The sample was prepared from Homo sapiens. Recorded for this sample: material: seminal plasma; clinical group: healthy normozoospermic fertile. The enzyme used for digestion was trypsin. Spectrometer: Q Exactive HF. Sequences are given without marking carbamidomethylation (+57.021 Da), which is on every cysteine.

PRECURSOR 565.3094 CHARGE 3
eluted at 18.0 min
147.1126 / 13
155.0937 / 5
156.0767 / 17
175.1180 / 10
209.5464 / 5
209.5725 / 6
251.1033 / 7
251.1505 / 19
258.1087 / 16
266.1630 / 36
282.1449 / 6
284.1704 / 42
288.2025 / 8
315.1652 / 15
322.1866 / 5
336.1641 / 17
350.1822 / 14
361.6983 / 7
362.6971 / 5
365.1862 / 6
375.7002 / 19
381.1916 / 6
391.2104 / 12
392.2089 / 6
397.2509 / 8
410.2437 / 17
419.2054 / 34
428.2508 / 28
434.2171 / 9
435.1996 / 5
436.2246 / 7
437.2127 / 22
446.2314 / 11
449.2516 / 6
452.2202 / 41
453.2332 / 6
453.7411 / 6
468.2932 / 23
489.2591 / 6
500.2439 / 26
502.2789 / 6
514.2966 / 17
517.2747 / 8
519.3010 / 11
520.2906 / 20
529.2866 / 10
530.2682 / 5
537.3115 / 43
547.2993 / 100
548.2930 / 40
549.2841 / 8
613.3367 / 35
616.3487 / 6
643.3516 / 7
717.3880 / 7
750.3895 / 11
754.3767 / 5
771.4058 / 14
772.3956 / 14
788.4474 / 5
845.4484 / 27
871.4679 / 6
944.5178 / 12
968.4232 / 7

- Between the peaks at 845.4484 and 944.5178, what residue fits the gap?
  The residue mass of valine (V) is 99.0684, which matches the gap of 99.0694.

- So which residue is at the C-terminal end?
  R = arginine.

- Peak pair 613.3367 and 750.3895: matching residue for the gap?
  They sit 137.0528 apart, and that matches histidine (H) (residue mass 137.0589).

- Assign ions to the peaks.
  175.12  y1
375.70  b6²⁺
446.23  y4
453.74  b8²⁺
489.26  b9²⁺
500.24  b4
517.27  y5
613.34  b5
616.35  y6
717.39  y7
750.39  b6
771.41  y8-NH3
845.45  y9
944.52  y10

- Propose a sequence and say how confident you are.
  RVEDLHVGATVAPSSR
Match probability: 90%

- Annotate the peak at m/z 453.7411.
  m/z 453.7411: b8²⁺, the first 8 residues (RVEDLHVG), charge 2+.

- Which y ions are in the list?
  y1, y4, y5, y6, y7, y9 and y10.